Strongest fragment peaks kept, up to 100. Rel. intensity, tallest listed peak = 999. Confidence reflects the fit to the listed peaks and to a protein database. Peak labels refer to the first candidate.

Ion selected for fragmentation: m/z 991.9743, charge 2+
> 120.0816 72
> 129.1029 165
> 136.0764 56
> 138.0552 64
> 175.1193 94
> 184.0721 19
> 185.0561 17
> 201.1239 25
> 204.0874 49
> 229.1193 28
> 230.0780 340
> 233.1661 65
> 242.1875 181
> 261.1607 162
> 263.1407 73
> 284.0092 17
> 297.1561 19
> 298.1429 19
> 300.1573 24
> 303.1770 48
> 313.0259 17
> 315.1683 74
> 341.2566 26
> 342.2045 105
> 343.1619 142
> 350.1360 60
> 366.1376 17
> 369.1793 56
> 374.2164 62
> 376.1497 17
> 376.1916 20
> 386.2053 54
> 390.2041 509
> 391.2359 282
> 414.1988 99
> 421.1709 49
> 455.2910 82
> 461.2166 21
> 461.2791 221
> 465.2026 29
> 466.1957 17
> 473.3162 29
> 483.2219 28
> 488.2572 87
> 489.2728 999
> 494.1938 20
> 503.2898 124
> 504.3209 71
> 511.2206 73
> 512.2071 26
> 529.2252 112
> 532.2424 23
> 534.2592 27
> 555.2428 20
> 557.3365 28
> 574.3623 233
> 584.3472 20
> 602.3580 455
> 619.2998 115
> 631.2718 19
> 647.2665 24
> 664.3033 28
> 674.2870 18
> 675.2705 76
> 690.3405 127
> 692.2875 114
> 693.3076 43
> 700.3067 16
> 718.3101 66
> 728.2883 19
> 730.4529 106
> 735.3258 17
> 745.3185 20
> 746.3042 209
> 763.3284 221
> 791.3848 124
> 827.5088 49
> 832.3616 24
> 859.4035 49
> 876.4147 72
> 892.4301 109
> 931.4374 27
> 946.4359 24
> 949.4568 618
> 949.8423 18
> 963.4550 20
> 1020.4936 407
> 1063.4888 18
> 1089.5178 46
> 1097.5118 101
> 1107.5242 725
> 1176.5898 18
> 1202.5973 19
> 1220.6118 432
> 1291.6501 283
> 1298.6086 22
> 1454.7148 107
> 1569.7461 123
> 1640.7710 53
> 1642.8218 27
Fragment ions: 136.0764 = imm. Y, 175.1193 = y1, 201.1239 = int(LS), 229.1193 = int(N(+0.98)I), 230.0780 = b2, 300.1573 = int(N(+0.98)IA), 303.1770 = y2, 315.1683 = a3, 343.1619 = b3, 350.1360 = int(ADY), 374.2164 = y3, 386.2053 = a4, 414.1988 = b4, 421.1709 = int(ADYA), 488.2572 = y4, 511.2206 = b5-H2O, 512.2071 = b5-NH3, 529.2252 = b5, 619.2998 = y5, 674.2870 = b6-H2O, 675.2705 = b6-NH3, 690.3405 = y6, 692.2875 = b6, 745.3185 = b7-H2O, 746.3042 = b7-NH3, 763.3284 = b7, 791.3848 = y7, 876.4147 = b8, 892.4301 = y8, 931.4374 = y9-H2O, 949.4568 = y9, 963.4550 = b9, 1020.4936 = y10, 1089.5178 = y11-H2O, 1107.5242 = y11, 1202.5973 = y12-H2O, 1220.6118 = y12, 1291.6501 = y13, 1454.7148 = y14, 1569.7461 = y15, 1640.7710 = y16
Best match: NN(+0.98)IADYALSAGTTAMNAQR
Probability correct: 65%
Other possibilities: N(+0.98)NIADYALSAGTTAMNAQR [30%]
Protein: Midasin (MDN1, Q9NU22) | Species: Homo sapiens | Observed mass: 1981.934 Da

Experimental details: Species of origin: Homo sapiens. Protease used: trypsin. Peptides were fragmented with HCD.